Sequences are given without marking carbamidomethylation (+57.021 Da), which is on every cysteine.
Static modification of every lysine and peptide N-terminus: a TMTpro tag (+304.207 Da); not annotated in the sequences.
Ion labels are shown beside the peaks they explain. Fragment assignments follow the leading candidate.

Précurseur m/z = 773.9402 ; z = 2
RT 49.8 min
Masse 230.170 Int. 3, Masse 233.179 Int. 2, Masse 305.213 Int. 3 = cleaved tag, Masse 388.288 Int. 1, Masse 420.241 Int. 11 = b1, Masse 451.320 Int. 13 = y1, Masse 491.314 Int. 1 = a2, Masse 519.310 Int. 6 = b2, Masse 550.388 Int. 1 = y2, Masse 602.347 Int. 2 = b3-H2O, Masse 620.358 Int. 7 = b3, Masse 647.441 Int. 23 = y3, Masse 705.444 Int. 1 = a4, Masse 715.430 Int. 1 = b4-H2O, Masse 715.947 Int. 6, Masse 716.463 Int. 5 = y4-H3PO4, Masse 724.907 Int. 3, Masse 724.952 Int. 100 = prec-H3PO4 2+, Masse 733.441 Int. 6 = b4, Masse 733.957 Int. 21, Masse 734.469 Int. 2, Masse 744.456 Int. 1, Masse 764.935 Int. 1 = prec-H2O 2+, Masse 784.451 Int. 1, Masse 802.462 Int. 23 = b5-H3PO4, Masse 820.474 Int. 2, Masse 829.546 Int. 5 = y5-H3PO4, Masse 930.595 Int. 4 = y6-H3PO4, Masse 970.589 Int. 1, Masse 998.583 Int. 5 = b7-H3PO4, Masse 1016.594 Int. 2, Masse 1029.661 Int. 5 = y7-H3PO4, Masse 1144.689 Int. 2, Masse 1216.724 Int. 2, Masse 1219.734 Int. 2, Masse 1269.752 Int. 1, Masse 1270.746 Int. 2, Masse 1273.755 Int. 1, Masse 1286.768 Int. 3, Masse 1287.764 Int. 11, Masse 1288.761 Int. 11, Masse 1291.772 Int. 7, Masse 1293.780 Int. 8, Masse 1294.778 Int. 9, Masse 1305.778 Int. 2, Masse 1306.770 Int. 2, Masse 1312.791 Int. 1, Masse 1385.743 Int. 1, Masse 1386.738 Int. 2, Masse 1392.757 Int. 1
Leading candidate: DVTLS(+79.97)PVK, confident
PTMs: phosphorylation on S5
Formula: C54[13C]14H118N11[15N]4O22P
Mass error: -0.4 ppm
Backbone bonds with an ion: 7 of 7
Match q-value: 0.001
Protein's organism: Homo sapiens
Neutral mass: 1545.866 Da
Order not fixed by the main ion series: none

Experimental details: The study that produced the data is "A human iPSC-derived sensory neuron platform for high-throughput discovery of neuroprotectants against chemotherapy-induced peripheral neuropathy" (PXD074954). The sample was prepared from Homo sapiens. Recorded for this sample: run type: fraction series; extract: Fe-NTA phosphopeptide enrichment; fraction: 12. Enzymatic digestion was performed using trypsin. Recorded with HCD fragmentation (instrument: Orbitrap Ascend).